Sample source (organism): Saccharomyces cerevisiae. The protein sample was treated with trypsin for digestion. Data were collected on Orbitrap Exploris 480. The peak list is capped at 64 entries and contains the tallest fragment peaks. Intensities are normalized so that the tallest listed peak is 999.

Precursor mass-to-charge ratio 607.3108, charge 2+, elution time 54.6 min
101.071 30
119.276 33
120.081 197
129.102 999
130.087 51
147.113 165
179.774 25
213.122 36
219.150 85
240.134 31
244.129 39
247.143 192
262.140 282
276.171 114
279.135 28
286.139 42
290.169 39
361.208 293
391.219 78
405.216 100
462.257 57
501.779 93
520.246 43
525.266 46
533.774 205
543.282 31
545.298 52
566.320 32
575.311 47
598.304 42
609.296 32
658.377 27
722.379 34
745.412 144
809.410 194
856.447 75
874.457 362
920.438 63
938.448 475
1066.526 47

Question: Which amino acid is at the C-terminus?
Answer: K, lysine.

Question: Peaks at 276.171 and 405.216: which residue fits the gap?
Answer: The gap equals 129.045 and corresponds to glutamate (E), which has a residue mass of 129.043.

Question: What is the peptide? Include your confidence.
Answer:
#1 FKESLM(+15.99)ATE(+14.02)K - 90%

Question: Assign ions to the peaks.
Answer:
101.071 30 ?
119.276 33 ?
120.081 197 immonium F
129.102 999 y1-H2O
130.087 51 y1-NH3
147.113 165 y1
179.774 25 ?
213.122 36 ?
219.150 85 ?
240.134 31 ?
244.129 39 ?
247.143 192 ?
262.140 282 ?
276.171 114 b2
279.135 28 ?
286.139 42 ?
290.169 39 y2
361.208 293 ?
391.219 78 y3
405.216 100 b3
462.257 57 y4
501.779 93 y9-CH4SO²⁺
520.246 43 ?
525.266 46 y9-NH3²⁺
533.774 205 y9²⁺
543.282 31 ?
545.298 52 y5-CH4SO
566.320 32 ?
575.311 47 parent-CH4SO²⁺
598.304 42 parent-H2O²⁺
609.296 32 y5
658.377 27 y6-CH4SO
722.379 34 y6
745.412 144 y7-CH4SO
809.410 194 y7
856.447 75 ?
874.457 362 y8-CH4SO
920.438 63 y8-H2O
938.448 475 y8
1066.526 47 y9

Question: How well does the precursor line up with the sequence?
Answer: Since the calculated m/z is 607.3103, the error works out to +0.8 ppm.

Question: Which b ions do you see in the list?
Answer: b2 and b3.

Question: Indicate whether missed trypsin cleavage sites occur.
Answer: After K2; 1 in total.